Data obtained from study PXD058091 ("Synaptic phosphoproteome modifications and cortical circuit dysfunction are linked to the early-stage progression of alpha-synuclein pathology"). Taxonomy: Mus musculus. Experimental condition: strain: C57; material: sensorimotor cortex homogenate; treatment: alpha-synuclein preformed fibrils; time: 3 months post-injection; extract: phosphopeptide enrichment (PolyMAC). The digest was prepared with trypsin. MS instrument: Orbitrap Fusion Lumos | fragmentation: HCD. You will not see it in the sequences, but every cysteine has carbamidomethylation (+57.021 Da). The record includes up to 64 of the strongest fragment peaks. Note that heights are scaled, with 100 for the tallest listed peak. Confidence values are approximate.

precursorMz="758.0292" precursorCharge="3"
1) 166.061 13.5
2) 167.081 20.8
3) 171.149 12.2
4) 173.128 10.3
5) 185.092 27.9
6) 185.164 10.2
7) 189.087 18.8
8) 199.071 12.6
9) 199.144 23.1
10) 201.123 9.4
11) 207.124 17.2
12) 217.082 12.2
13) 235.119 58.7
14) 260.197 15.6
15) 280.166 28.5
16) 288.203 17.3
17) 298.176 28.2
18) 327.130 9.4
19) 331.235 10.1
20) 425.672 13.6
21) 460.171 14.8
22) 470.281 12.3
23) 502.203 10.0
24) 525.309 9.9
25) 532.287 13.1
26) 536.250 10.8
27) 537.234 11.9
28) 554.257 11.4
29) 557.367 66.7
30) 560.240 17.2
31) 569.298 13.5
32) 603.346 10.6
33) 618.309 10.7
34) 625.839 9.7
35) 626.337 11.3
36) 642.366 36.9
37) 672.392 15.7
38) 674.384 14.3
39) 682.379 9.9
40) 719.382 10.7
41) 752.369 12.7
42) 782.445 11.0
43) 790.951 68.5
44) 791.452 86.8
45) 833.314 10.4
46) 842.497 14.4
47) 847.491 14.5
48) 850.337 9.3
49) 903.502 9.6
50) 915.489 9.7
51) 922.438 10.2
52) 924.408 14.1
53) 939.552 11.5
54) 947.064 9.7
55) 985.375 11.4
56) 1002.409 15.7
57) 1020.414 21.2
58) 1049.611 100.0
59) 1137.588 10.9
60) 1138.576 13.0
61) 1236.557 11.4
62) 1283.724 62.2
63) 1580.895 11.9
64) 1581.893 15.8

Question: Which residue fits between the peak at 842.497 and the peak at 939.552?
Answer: gap=97.055; residue=proline (P); residue mass=97.053

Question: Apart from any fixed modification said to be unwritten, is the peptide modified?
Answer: Affirmative: phosphorylation on S11.

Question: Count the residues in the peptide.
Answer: A total of 20 residues.

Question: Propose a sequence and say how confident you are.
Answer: DTQDIVHDLES[Phospho]PGIDPSIIK (confidence 99%)

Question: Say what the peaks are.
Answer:
mz,ion
260.20,y2
557.37,y5
672.39,y6
842.50,y8
939.55,y9
470.28,y9(2+)
618.31,y11(2+)
217.08,b2
460.17,b4
924.41,b8
915.49,y17-H3PO4(2+)
199.07,b2-H2O
327.13,b3-H2O
189.09,a2

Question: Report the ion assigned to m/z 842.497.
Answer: For m/z 842.497, the assignment is y8: the last 8 residues (GIDPSIIK), charge 1+.

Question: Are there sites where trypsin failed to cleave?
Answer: No.

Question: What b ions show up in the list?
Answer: b2, b4 and b8.